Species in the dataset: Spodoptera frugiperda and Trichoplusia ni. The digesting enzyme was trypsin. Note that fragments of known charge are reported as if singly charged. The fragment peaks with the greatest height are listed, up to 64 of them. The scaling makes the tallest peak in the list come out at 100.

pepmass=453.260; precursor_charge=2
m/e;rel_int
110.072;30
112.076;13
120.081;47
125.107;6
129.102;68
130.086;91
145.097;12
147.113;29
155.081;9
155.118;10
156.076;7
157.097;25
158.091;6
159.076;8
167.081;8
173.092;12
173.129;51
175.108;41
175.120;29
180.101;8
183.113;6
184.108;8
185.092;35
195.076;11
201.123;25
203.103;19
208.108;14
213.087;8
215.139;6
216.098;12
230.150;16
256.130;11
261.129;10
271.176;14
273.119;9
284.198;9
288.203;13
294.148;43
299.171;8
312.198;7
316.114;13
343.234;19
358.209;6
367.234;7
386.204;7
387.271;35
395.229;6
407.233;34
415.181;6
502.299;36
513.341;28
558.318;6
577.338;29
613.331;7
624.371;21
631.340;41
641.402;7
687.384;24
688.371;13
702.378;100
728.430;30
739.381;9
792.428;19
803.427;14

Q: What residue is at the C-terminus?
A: Lysine [K].

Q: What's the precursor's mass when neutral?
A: Take the m/z, subtract 1.00728, multiply what remains by 2, and you get 904.505 Da.

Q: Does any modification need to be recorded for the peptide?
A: Yes, list oxidation on M7.

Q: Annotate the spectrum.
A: 147.113 y1, 294.148 y2, 407.233 y3, 577.338 y5, 792.428 y7, 201.123 b2, 386.204 b4, 129.102 y1-18, 130.086 y1-17, 230.150 y2-64, 343.234 y3-64, 513.341 y5-64, 641.402 y6-64, 688.371 y6-17, 728.430 y7-64, 183.113 b2-18, 173.129 a2, 358.209 a4, 273.119 int. SQG, 284.198 int. GIL, 299.171 int. QGI

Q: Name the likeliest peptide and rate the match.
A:
- LSQGILM[Oxidation]K: very high

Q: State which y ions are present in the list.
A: y1, y2, y3, y5 and y7.

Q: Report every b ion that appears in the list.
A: b2 and b4.

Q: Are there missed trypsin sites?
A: Zero missed sites.